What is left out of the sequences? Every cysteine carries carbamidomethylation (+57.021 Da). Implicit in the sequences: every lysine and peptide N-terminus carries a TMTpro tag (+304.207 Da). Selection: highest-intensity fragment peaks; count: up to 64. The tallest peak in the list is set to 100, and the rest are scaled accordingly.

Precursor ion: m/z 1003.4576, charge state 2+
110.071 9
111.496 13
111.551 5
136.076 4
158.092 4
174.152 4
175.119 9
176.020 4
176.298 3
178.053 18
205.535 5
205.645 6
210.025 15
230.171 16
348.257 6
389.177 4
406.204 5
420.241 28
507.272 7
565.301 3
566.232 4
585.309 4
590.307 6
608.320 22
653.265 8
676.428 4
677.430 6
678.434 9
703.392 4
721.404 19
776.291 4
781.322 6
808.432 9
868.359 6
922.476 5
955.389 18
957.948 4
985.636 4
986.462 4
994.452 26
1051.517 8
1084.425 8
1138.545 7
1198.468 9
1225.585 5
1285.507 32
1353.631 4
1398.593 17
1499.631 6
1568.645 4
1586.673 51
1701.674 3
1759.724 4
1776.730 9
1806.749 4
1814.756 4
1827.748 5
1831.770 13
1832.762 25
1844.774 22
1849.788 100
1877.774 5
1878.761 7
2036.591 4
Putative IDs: {"DSTISNESSQSCSSGR": "very high, 99%"}
Modifications: only the fixed ones
Elemental formula: C70[13C]7H129N23[15N]2O35S
Monoisotopic mass: 2004.8979 Da
Share of listed intensity explained: 55%
Source protein: Small G protein signaling modulator 1 (Sgsm1, Q8BPQ7)
Position in protein: 645-660
Protein's organism: Mus musculus
Order not shown by the fragments: S13-G15
Interpreted peaks: 158.092 y1-NH3, 175.119 y1, 389.177 y4-NH3, 406.204 y4, 420.241 b1, 507.272 b2, 566.232 y5, 590.307 b3-H2O, 608.320 b3, 653.265 y6, 703.392 b4-H2O, 721.404 b4, 781.322 y7, 808.432 b5, 868.359 y8, 922.476 b6, 955.389 y9, 994.452 precursor-H2O²⁺, 1051.517 b7, 1084.425 y10, 1138.545 b8, 1198.468 y11, 1225.585 b9, 1285.507 y12, 1353.631 b10, 1398.593 y13, 1499.631 y14, 1568.645 y15-H2O, 1586.673 y15, 1814.756 b15-NH3, 1831.770 b15, 1832.762 b15+i

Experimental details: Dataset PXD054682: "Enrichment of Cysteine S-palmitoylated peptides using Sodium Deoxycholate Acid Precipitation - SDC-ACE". Species listed for the study: Acyrthosiphon pisum and Mus musculus. Experimental condition: material: tissue membrane protein fraction (pooled TMT mix of six tissues); tmt channels: kidney, heart, brain, liver, brown adipose tissue, white adipose tissue (2 replicates each), tissue mixture; extract: SDC-ACE enriched de-palmitoylated peptides; method: TMTpro labelling, high pH RP fractionation, Orbitrap Exploris 480, HCD; fraction: high pH fraction 05. Proteolytic enzyme: trypsin. Fragmented using HCD.